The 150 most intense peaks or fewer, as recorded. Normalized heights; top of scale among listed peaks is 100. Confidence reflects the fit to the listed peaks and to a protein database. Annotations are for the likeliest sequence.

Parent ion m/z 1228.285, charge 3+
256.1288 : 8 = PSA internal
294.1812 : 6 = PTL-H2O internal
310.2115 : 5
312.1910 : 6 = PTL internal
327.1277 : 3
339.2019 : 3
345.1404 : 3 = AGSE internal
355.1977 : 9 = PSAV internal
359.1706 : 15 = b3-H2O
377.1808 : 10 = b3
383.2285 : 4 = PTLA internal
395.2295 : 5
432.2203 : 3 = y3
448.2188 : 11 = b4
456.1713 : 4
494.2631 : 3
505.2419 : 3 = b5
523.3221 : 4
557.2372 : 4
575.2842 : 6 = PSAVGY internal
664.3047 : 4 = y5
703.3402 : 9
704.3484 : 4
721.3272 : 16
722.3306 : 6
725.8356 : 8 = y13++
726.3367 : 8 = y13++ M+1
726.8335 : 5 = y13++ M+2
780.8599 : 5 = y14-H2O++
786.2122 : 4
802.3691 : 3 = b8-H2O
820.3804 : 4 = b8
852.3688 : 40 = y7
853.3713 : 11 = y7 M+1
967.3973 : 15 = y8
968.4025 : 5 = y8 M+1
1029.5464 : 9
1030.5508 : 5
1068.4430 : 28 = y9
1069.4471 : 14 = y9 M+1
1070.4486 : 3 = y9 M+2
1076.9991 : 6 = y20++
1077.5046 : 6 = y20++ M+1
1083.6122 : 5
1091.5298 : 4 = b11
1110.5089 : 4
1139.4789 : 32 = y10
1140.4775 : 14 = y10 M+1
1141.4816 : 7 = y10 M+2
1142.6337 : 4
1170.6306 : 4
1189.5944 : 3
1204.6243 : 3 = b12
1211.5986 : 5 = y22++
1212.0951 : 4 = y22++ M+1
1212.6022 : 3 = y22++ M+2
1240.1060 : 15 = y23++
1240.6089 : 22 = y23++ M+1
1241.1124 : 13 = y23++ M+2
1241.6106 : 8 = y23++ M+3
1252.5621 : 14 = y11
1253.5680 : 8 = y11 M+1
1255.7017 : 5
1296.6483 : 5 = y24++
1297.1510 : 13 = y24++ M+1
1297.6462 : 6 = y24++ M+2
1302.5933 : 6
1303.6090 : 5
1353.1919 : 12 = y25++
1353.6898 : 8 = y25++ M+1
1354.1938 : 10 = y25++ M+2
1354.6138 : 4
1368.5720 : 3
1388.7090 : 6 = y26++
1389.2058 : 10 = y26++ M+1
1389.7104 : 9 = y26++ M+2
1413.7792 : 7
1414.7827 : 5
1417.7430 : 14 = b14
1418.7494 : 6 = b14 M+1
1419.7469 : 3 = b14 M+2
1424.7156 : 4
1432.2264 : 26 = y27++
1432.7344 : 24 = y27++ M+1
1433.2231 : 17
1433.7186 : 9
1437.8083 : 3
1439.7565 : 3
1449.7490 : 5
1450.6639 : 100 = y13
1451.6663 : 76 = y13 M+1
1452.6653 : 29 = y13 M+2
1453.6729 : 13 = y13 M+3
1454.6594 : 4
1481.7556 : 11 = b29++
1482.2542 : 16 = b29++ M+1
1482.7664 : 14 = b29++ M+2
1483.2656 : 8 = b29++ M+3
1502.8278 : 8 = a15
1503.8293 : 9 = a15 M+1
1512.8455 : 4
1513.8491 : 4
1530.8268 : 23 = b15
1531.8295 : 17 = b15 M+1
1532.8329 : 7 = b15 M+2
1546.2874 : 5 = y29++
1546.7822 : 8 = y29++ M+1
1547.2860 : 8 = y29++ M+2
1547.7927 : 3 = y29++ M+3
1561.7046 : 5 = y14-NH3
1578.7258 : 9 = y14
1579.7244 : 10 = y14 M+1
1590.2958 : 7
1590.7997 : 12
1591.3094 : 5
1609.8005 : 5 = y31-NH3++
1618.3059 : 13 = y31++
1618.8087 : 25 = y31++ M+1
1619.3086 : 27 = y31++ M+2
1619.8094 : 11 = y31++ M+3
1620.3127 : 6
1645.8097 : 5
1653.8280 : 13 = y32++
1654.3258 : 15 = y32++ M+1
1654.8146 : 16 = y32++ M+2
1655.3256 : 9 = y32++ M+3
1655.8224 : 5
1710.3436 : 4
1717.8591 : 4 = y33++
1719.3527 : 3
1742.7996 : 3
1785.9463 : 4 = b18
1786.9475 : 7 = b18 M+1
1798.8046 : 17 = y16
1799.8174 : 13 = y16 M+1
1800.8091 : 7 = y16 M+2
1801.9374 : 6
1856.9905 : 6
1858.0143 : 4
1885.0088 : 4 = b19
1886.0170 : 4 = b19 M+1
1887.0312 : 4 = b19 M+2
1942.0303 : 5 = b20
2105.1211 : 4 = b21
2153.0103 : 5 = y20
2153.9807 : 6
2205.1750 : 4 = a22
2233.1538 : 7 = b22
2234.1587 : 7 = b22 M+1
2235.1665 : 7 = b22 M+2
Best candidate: FTQAGSEVSALLGRIPSAVGYQPTLATDMGTMQER
Conf.: confident, 99%
Modified residues: none; Calculated mass: 3681.8131 Da; Precursor neutral mass: 3681.833 Da

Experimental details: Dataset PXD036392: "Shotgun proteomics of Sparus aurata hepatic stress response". The sample was taken from Sparus aurata. Liver proteins extracted in urea/thiourea/CHAPS, cleaned up, SP3 digestion with Trypsin/LysC; 500 ng peptides on nanoLC (50 cm C18 EASY-Spray) coupled to Q Exactive, positive-mode DDA top-10 HCD, label-free. Sample details: material: liver; trial: overcrowding; time: 54 days. Protease: trypsin. Data were collected on Q Exactive.